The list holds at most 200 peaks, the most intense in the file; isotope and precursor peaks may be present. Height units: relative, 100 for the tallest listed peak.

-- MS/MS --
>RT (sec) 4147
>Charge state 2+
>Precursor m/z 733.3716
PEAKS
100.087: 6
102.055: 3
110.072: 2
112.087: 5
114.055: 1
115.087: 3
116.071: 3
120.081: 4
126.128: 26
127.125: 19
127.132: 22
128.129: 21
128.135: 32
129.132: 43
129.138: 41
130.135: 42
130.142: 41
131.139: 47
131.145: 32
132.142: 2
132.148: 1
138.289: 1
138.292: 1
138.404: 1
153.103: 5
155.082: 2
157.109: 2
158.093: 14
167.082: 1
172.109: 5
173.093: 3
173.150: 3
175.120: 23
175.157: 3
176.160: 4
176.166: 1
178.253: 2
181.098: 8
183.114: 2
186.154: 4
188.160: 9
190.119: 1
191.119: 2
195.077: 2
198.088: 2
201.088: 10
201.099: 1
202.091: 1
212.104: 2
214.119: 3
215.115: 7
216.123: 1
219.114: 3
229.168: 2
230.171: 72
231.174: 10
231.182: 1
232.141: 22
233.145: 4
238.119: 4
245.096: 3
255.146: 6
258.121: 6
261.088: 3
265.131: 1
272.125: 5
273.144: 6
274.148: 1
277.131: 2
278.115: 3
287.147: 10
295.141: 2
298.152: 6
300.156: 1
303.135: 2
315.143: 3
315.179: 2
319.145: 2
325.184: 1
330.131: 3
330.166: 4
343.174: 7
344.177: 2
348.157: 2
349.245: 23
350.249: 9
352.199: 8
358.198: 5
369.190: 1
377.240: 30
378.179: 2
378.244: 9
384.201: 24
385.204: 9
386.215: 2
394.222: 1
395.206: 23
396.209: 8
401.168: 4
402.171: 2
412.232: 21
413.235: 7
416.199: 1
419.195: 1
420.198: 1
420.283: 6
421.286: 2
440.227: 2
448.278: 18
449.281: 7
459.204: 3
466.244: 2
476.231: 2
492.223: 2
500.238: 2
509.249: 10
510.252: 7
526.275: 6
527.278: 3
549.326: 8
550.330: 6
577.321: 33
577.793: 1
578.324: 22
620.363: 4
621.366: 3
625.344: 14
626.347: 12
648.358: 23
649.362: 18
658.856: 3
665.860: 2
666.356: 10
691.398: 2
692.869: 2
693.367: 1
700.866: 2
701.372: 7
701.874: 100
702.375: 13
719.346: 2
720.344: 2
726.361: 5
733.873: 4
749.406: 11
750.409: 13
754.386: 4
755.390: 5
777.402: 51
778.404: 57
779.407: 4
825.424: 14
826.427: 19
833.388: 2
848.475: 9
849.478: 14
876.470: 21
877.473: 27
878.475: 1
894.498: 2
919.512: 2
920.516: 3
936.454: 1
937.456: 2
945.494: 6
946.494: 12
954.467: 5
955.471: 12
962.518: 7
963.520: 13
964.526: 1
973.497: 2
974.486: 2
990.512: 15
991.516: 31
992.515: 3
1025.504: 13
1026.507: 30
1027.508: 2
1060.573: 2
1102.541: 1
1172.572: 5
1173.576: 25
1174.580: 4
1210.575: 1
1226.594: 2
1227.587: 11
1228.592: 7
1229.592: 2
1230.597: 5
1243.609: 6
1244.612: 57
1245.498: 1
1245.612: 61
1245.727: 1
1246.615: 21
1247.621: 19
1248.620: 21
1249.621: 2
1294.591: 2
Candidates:
- (+229.16)-FAEAEVNPM(+15.99)GR 0.99
Precursor error: +3.6 ppm | Explained intensity: 50% | Bond coverage: 9 of 10 | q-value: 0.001 | Protein match: DNA topoisomerase (ATP-hydrolyzing) (Dhaf_2677, B8FW91) | Precursor neutral mass: 1464.729 Da
Fragment assignments: 230.171 whole tag; 777.402 b5; 131.139 tag reporter; 129.132 tag reporter; 130.135 tag reporter; 130.142 tag reporter; 129.138 tag reporter; 577.321 b3; 131.145 tag reporter; 128.135 tag reporter; 377.240 b1; 126.128 tag reporter; 349.245 a1; 648.358 b4; 175.120 y1; 578.324 b3 isotope; 232.141 y2; 127.132 tag reporter; 876.470 b6; 412.232 y4-CH4SO; 128.129 tag reporter; 127.125 tag reporter; 649.362 b4 isotope; 448.278 b2; 990.512 b7; 158.093 y1-NH3; 625.344 y6-CH4SO; 825.424 y8-CH4SO; 1025.504 y10-CH4SO; 749.406 a5; 231.174 whole tag isotope; 848.475 a6; 350.249 a1 isotope; 378.244 b1 isotope; 549.326 a3; 701.372 precursor-CH4SO 2+; 962.518 a7; 449.281 b2 isotope; 215.115 y2-NH3; 413.235 y4-CH4SO isotope; 526.275 y5-CH4SO; 420.283 a2; 550.330 a3 isotope; 954.467 y9-CH4SO; 272.125 internal AEA; 112.087 imm(R-NH3); 754.386 y7-CH4SO; 120.081 imm(F); 620.363 a4; 233.145 y2 isotope; 401.168 internal AEAE; 621.366 a4 isotope; 527.278 y5-CH4SO isotope; 330.131 internal EAE; 459.204 y4-NH3; 102.055 imm(E); 132.142 tag reporter isotope; 421.286 a2 isotope; 157.109 y1-H2O; 315.179 y3-CH4SO; 476.231 y4; 402.171 internal AEAE isotope; 132.148 tag reporter isotope; 300.156 internal AEV

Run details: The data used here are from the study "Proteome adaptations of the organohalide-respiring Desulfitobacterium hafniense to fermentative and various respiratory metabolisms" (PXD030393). Sample organism: Desulfitobacterium hafniense DCB-2. The protein sample was treated with trypsin for digestion. Run on Orbitrap Fusion Lumos, fragmented with HCD.